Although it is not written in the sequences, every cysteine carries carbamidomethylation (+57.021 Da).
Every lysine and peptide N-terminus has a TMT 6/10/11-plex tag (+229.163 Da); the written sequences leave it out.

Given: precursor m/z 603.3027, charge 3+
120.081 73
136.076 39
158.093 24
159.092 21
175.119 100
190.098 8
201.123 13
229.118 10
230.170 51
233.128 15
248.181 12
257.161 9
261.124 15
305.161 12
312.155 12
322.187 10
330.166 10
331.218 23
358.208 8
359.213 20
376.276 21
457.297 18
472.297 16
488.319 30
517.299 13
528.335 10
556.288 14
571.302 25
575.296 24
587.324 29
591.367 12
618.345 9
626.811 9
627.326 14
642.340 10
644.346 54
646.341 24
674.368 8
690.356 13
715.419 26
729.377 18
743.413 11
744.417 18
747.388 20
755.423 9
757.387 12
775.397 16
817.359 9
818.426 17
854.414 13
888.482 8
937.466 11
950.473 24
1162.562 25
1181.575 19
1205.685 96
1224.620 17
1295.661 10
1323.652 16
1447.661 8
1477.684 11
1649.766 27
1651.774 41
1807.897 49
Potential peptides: none found
Measured neutral mass: 1806.886 Da

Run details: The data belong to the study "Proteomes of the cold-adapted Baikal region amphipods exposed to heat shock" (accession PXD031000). Digestion enzyme: trypsin. Instrument used: Q Exactive. Processing: isotope clusters collapsed and converted to charge 1; other peaks left as measured.